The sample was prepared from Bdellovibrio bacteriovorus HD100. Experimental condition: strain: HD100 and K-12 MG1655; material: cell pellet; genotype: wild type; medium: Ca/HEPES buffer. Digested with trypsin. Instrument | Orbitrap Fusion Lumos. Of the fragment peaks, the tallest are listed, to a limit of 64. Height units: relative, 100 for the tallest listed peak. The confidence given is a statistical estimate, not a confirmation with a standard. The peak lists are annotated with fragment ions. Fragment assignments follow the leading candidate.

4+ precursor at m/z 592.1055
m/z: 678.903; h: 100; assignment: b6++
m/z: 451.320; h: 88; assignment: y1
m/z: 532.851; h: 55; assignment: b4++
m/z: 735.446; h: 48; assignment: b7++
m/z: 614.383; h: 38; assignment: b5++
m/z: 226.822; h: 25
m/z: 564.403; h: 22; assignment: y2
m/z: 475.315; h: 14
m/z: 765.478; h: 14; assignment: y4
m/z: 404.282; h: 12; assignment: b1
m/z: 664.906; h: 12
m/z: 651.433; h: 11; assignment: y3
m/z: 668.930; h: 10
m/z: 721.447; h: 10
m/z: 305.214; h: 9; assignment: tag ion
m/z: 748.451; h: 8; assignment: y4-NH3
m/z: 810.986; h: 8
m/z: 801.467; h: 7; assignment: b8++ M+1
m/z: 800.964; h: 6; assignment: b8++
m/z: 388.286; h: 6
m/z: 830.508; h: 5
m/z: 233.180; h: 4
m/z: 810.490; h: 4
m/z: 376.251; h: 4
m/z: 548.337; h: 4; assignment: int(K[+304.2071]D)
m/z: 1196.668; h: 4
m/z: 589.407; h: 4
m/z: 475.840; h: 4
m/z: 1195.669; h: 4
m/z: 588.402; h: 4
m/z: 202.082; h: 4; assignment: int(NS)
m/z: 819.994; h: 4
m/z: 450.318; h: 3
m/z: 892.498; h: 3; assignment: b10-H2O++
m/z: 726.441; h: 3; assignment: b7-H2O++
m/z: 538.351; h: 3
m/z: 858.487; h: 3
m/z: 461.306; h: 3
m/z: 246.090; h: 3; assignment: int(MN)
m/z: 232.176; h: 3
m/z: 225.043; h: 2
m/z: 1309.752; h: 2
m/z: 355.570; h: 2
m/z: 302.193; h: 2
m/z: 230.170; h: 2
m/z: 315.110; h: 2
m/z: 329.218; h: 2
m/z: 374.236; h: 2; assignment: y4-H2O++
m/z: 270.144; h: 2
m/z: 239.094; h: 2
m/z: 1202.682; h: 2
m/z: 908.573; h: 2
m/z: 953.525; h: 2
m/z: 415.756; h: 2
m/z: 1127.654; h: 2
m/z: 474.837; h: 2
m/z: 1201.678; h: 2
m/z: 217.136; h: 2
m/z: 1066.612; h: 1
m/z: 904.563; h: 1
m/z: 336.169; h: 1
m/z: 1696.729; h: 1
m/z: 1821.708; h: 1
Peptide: [+304.2071]-VLK[+304.2071]DYELMNSIK[+304.2071], 0.99
Molecular formula: C89[13C]21H184N18[15N]6O29S
Theoretical neutral mass: 2364.3908 Da
Mass error: +0.9 ppm
Share of listed intensity explained: 71%
Cleavages seen: 9 of 11
Protein: peptidylprolyl isomerase (ppiC, Q6MRQ6)
Location: 303-314
Species: Bdellovibrio bacteriovorus
Observed mass: 2364.393 Da
Order not shown by the fragments: L2-D4